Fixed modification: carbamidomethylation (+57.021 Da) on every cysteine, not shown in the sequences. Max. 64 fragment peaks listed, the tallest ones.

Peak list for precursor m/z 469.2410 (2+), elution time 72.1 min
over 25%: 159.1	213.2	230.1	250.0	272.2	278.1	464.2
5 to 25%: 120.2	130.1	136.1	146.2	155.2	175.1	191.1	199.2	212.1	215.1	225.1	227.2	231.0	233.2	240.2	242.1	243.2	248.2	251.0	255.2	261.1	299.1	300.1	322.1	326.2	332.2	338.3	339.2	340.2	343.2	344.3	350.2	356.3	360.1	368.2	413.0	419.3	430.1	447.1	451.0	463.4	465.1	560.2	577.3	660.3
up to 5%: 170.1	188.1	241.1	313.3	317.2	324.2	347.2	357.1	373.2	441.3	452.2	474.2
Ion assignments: y1 +T (120.2), y2 +Q (248.2), y4 +LL (474.2), y5 +W (660.3), b2 +NY (278.1), b3 +W (464.2), b4 +L (577.3), y2-H2O (230.1), y3-H2O (343.2), b2-NH3 (261.1), b3-NH3 (447.1), b4-NH3 (560.2), a2 (250.0), imm. Y (136.1), imm. W (159.1), b3 M+1 (465.1)
Shortlist: {"NYWLLQT": "95%"}
Mods: none; Calculated mass: 936.4705 Da; Precursor error: -3.3 ppm; Intensity explained: 47%; Cleavages seen: 5 of 6; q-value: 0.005; Order taken from the database: N1-Y2

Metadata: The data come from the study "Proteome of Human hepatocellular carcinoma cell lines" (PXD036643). This sample is of Homo sapiens origin. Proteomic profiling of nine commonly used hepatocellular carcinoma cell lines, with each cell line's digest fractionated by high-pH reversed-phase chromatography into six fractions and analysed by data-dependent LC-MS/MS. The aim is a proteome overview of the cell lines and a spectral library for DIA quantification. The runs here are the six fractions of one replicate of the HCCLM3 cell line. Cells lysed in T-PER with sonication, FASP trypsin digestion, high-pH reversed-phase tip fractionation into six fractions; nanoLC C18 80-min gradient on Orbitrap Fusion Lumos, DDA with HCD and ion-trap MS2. Sample conditions: run type: fraction series; strain: HCCLM3; material: cultured cells; health: hepatocellular carcinoma; medium: DMEM with 10% fetal bovine serum; extract: whole-cell lysate tryptic peptides, high-pH reversed-phase fractionated; fraction: 5. Digestion was done with trypsin. Fragmentation used: HCD. MS2 resolution: low (0.5 m/z tolerance).